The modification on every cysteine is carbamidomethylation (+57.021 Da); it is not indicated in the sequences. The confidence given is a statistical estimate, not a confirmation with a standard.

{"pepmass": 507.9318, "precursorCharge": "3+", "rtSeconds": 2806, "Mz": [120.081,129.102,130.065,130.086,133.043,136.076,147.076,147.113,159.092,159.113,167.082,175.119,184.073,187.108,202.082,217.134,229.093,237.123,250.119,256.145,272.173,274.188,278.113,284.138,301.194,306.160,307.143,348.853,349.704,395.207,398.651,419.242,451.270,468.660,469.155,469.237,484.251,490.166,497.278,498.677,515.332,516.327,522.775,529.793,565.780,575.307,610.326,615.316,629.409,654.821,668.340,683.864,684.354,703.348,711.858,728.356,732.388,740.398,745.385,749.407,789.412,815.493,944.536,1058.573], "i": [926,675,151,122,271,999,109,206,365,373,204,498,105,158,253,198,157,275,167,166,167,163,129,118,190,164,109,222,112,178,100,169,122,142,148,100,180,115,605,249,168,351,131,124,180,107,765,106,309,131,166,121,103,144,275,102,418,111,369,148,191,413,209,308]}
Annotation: 175.119 is y(1) +R | 274.188 is y(2) +V | 516.327 is y(4) +NK | 629.409 is y(5) +I | 815.493 is y(6) +W | 944.536 is y(7) +E | 1058.573 is y(8) +N | 529.793 is y(8)²⁺ | 668.340 is y(10)²⁺ +NY | 711.858 is y(11)²⁺ +S | 187.108 is b(2) +VS | 703.348 is y(11)-NH3²⁺ | 159.113 is a(2) | 136.076 is immonium Y | 159.092 is immonium W
Possible identities:
1) VSNYNEWINKVR (almost certain, 99%)
Formula: C68H104N20O20
Backbone bonds with an ion: 9 of 11
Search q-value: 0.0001
Protein's organism: Dicentrarchus labrax
Neutral mass: 1520.774 Da

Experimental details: The sample was sourced from Dicentrarchus labrax. Conditions of this sample: material: blood serum. The digestion used trypsin. Acquisition was done on Orbitrap Exploris 480.